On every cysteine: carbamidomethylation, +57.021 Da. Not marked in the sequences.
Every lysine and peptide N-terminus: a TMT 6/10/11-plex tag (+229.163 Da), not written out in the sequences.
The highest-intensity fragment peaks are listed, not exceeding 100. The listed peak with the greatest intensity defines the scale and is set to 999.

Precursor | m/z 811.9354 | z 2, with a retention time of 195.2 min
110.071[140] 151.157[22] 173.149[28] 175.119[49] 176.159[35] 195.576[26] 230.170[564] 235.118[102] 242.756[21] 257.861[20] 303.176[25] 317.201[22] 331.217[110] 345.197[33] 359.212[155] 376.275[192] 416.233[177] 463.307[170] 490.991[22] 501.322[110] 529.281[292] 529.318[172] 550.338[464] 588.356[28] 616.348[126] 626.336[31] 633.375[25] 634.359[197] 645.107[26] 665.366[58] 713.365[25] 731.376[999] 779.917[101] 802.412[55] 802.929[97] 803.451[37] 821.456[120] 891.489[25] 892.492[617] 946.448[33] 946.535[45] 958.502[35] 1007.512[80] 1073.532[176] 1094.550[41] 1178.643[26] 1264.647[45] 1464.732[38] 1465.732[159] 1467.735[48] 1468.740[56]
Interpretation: EGLSDAGVDSSK
Confidence in the match: very high, 99%
Lower-ranked matches: none found
Mods: only the fixed ones
Formula: C62[13C]8H117N15[15N]2O26
Share of listed intensity explained: 74%
Cleavages seen: 10 of 11
Observed mass: 1621.856 Da
Interpreted peaks: 230.17 [cleaved tag], 331.22 [a1], 359.21 [b1], 376.28 [y1], 416.23 [b2], 463.31 [y2], 501.32 [a3], 529.32 [b3], 550.34 [y3], 588.36 [a4], 616.35 [b4], 665.37 [y4], 713.37 [b5-18], 731.38 [b5], 802.41 [b6], 802.93 [p-18^2], 803.45 [y6-18], 821.46 [y6], 892.49 [y7], 958.50 [b8], 1007.51 [y8], 1073.53 [b9], 1094.55 [y9], 1264.65 [y11]

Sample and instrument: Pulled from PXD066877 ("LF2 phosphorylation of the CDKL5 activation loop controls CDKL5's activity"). The material is from Chlamydomonas reinhardtii. Recorded for this sample: method: TMT 6-plex, Q Exactive Plus. Cleaved with trypsin. Fragmentation: HCD.